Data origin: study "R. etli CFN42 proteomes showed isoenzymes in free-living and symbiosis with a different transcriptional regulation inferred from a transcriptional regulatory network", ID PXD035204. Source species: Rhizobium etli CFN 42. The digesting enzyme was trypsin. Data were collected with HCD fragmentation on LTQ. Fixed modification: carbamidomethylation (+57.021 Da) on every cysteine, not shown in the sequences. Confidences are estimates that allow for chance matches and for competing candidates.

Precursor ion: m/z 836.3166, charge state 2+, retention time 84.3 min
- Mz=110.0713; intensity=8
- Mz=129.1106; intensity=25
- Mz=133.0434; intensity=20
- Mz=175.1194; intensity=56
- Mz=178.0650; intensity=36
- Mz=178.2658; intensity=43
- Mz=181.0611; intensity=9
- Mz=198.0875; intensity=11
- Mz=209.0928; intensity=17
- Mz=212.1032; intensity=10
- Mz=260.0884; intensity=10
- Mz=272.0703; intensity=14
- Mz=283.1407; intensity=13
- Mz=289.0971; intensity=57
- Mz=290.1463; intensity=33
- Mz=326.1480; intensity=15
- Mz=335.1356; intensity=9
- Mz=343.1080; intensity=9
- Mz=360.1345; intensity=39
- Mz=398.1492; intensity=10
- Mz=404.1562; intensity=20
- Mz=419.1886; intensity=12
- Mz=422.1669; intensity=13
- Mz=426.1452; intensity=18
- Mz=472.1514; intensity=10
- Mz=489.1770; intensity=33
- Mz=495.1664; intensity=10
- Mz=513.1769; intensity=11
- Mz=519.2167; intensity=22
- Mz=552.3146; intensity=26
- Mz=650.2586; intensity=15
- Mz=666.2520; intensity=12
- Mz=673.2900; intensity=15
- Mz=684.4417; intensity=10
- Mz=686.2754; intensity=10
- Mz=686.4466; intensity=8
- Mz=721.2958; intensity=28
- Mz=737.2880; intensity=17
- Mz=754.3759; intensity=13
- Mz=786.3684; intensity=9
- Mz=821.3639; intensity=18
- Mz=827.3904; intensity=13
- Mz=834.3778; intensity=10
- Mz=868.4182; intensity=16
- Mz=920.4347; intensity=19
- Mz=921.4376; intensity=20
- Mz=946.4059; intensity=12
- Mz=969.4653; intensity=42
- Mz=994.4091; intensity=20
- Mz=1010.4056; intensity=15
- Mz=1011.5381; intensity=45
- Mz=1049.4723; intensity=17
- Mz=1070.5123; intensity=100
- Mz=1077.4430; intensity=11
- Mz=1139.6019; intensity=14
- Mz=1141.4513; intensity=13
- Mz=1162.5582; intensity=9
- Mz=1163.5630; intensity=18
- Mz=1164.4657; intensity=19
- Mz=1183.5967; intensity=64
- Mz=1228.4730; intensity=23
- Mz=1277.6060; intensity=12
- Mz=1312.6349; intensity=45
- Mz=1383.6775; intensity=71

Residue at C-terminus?
R = arginine.

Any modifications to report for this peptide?
Yes, this peptide carries oxidation on M6.

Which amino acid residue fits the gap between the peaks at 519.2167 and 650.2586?
With a residue mass of 131.0405, methionine (M) matches the gap of 131.0419.

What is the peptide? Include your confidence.
EPGCSM[+15.9949]CLAMNDDR (probable)

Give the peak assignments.
mz,ion
133.04,Imm-C(cam)
175.12,y1
209.09,b2-H2O
290.15,y2
426.15,b4-H2O
513.18,b5-H2O
519.22,y4
650.26,y5
721.30,y6
834.38,y7
994.41,y8
1077.44,y9-CH4SO
1141.45,y9
1228.47,y10
Probable second peptide in the scan: CQAEITTNSDYTIR (2+), giving b2 289.10, b3 360.13, b4 489.18, y4 552.31, y6 754.38, y7 868.42, y8 969.47, y9 1070.51, y10 1183.60, y11 1312.63, y12 1383.68